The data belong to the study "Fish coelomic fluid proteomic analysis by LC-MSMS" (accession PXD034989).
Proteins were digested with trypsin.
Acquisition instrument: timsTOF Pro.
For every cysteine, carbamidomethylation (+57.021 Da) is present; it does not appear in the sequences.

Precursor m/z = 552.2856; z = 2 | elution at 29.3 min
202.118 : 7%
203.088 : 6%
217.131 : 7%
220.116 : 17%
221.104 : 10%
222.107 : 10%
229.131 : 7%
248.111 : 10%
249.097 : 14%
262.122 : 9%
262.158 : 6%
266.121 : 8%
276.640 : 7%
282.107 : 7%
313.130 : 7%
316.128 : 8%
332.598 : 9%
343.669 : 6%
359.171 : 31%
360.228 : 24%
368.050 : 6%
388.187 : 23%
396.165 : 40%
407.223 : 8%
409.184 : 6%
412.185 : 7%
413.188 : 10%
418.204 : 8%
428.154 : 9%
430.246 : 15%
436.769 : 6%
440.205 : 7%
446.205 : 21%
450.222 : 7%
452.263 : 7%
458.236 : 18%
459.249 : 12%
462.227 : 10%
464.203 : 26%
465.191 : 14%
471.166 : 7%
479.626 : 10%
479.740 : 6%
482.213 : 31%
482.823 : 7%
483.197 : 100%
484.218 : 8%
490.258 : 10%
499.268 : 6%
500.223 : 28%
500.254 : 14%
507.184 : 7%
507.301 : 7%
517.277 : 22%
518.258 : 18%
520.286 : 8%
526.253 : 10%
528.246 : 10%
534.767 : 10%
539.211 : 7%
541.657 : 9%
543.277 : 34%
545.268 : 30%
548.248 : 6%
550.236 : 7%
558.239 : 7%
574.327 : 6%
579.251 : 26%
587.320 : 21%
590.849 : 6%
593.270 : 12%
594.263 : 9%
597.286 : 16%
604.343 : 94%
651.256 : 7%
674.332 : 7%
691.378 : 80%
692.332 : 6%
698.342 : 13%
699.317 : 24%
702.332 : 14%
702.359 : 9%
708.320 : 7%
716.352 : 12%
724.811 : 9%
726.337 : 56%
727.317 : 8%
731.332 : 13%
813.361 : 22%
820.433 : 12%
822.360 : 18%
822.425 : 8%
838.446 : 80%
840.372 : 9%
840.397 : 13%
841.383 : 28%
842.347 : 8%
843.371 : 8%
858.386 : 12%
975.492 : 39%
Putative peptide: QHFSPFNVK (99%)
Chemical formula: C52H74N14O13
Calculated monoisotopic mass: 1102.5560 Da
Share of listed intensity explained: 51%
Backbone bonds with an ion: 7 of 8
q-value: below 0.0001
Peaks accounted for: y3 +NVK (360.23) | y4 +F (507.30) | y5 +P (604.34) | y6 +S (691.38) | y7 +F (838.45) | y8 +H (975.49) | b2 +QH (266.12) | b3 +F (413.19) | b4 +S (500.22) | b5 +P (597.29) | b7 +FN (858.39) | y4-NH3 (490.26) | y5-NH3 (587.32) | y7-H2O (820.43) | y8-NH3 2+ (479.74) | b2-H2O (248.11) | b2-NH3 (249.10) | b3-NH3 (396.17) | b4-H2O (482.21) | b4-NH3 (483.20) | b6-H2O (726.34) | b6-NH3 (727.32) | b7-H2O (840.37) | precursor-H2O 2+ (543.28) | int(PFN) (359.17) | int(SPFN) (446.21) | int(PFNV) (458.24)